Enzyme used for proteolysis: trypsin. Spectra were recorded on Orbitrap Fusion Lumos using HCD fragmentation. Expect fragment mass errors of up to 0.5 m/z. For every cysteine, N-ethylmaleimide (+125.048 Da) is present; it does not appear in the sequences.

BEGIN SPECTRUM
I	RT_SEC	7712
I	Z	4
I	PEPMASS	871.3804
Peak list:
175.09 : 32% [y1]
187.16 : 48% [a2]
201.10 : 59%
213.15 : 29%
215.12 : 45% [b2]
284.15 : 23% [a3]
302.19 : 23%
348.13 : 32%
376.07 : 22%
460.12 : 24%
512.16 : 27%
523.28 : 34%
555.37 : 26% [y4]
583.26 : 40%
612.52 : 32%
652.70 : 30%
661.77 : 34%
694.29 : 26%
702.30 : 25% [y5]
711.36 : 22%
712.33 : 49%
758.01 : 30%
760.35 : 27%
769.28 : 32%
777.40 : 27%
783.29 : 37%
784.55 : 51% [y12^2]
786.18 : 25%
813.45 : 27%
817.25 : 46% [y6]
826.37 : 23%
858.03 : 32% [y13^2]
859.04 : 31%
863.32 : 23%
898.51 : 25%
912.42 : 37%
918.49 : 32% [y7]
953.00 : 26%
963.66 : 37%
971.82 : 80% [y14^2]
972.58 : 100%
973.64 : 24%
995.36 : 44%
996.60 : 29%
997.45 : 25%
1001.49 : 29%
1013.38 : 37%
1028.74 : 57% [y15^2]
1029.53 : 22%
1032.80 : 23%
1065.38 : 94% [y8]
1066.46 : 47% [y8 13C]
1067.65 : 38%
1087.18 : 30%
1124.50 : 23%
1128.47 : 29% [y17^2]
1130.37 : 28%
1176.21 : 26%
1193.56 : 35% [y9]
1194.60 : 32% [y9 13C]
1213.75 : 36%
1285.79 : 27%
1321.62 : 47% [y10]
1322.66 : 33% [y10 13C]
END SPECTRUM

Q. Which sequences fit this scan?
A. LTPGCEAEAETEAICFFVQQFTDM[Oxidation]EHNR
P(correct): 99%